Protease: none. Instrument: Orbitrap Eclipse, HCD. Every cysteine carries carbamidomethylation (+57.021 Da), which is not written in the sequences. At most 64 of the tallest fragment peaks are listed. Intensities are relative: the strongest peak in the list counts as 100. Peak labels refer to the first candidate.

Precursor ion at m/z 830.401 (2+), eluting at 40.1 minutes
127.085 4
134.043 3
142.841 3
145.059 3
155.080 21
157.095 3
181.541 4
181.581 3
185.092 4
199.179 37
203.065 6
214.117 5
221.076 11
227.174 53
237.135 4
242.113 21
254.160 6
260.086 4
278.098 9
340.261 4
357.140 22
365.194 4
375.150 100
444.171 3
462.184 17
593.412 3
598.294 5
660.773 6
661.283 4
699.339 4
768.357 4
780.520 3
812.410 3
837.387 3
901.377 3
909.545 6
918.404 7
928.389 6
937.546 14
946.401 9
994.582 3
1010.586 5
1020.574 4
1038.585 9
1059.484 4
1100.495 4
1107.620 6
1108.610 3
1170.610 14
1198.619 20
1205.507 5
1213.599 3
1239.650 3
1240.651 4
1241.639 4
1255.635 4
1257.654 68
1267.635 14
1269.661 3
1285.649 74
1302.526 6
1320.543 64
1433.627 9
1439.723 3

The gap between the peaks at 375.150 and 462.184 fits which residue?
Delta = 87.034; match: serine (S) (residue mass 87.032).

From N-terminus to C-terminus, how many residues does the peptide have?
The peptide has 15 residues.

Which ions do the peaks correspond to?
y1+ +D 134.043, y2+ +S 221.076, y3+ +G 278.098, y4+ +P 375.150, y5+ +S 462.184, y12+ 1320.543, y12++ 660.773, y13+ +I 1433.627, b2+ +IL 227.174, b3+ +I 340.261, b5+ +PR 593.412, b8+ +QSE 937.546, b9+ +T 1038.585, b10+ +C 1198.619, b11+ +S 1285.649, b13+ +PG 1439.723, y2-H2O+ 203.065, y3-H2O+ 260.086, y4-H2O+ 357.140, y5-H2O+ 444.171, y12-H2O+ 1302.526, b9-H2O+ 1020.574, b11-H2O+ 1267.635, a2+ 199.179, a8+ 909.545, a11+ 1257.654, internal PG-CO 127.085, internal GS 145.059, internal PG 155.080, internal SP-CO 157.095, internal SP 185.092, internal SPG 242.113, internal PR 254.160, internal PRQSE 598.294, internal PRQSET 699.339

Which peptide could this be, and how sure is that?
ILIPRQSETCSPGSD, very strong

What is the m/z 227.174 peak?
The annotation at m/z 227.174 is b2+, which stands for the first 2 residues (IL), charge 1+.

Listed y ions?
y1, y2, y3, y4, y5, y12 and y13.

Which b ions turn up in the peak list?
b2, b3, b5, b8, b9, b10, b11 and b13.

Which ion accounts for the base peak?
It is y4+ at m/z 375.150: the last 4 residues (PGSD), charge 1+.